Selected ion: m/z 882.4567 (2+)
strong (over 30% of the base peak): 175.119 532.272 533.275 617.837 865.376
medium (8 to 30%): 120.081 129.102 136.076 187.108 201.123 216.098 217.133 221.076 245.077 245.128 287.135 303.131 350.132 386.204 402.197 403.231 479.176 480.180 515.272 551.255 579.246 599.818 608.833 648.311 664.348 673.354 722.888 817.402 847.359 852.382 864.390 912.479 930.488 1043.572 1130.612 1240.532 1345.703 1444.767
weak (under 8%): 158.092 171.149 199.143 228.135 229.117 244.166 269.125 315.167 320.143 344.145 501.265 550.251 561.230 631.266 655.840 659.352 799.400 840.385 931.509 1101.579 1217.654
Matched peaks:
| m/z | ion |
|---|---|
| 120.08 | Imm-F |
| 217.13 | a2 |
| 221.08 | y2 |
| 245.13 | b2 |
| 303.13 | internal-SSQ |
| 315.17 | internal-SQV |
| 320.14 | y3 |
| 402.20 | internal-SSQV |
| 664.35 | b12-H2O²⁺ |
| 673.35 | b12²⁺ |
| 722.89 | b13²⁺ |
| 799.40 | b7-H2O |
| 817.40 | b7 |
| 912.48 | b8-H2O |
| 930.49 | b8 |
| 1043.57 | b9 |
| 1130.61 | b10 |
| 1217.65 | b11 |
| 1345.70 | b12 |
| 1444.77 | b13 |
Candidate peptides:
1. FPVDKETILSSQVVSD	0.99
Modifications: none
Formula: C78H126N18O28
Calculated monoisotopic mass: 1762.8989 Da
Cleavages seen: 9 of 15
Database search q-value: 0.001
Measured neutral mass: 1762.899 Da
Order not fixed by the main ion series: F1-P2, V3-T7, S15-D16

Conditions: Sample details: organism: Metallosphaera javensis; material: whole cells; treatment: none (host monoculture). Digest: trypsin. MS/MS on Orbitrap Exploris 480, fragmentation by HCD.